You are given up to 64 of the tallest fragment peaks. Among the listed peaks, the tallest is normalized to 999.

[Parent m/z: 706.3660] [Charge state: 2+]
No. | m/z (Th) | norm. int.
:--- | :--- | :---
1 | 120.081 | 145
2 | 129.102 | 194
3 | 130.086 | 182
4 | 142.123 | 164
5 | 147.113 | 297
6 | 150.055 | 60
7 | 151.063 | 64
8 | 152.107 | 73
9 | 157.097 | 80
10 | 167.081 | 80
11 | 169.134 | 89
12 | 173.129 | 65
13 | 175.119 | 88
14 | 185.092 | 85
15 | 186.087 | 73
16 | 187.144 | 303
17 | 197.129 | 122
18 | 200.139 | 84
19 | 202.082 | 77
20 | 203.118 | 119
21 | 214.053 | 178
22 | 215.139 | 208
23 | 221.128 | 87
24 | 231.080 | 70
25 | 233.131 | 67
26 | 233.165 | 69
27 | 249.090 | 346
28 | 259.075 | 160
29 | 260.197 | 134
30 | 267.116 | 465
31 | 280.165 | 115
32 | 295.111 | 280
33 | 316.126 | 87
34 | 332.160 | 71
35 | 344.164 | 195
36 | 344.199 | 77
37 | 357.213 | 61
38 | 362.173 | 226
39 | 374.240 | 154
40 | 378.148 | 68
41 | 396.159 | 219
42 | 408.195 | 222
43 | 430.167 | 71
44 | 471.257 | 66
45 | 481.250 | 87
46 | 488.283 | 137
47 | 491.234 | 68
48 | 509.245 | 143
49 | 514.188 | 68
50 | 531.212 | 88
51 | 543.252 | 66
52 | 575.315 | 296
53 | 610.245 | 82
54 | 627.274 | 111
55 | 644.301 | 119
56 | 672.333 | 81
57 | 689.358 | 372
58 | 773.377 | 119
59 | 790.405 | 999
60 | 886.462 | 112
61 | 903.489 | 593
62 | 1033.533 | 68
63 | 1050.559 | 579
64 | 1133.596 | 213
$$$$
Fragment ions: immonium F (120.081), y1-18 (129.102), y1-17 (130.086), y1 (147.113), a2 (187.144), b2-18 (197.129), internal NS (202.082), b2 (215.139), internal TM(ox)-18 (231.080), internal TM(ox) (249.090), y2 (260.197), internal M(ox)F-28 (267.116), internal M(ox)F (295.111), internal NSN (316.126), b3-18 (344.164), y3-17 (357.213), b3 (362.173), y3 (374.240), internal TM(ox)F-18 (378.148), internal TM(ox)F (396.159), internal M(ox)FL (408.195), internal NSNN (430.167), y4-17 (471.257), a4 (481.250), y4 (488.283), b4-18 (491.234), b4 (509.245), y5 (575.315), y6-17 (672.333), y6 (689.358), y7-17 (773.377), y7 (790.405), y8-17 (886.462), y8 (903.489), y9-17 (1033.533), y9 (1050.559), y10-64 (1133.596)
Candidates, best first:
#1 LTM(ox)FLTNSNNIK - 99%
Chemical formula: C61H102N16O20S; Precursor mass error: -0.2 ppm; Backbone bonds with an ion: 10 of 11; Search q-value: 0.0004; Taxon: Spodoptera frugiperda; Observed mass: 1410.717 Da; Residues the ladder does not order: L1-T2

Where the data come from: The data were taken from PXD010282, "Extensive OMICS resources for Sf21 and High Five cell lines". Species in the dataset: Spodoptera frugiperda and Trichoplusia ni. Experimental condition: strain: Sf21; material: cells; extract: tryptic peptides, high pH reversed-phase prefractionated; method: MaxQuant Andromeda peak list, HCD FTMS. enzyme=trypsin. The peak lists were processed by MaxQuant, which moves fragments of known charge to their 1+ m/z.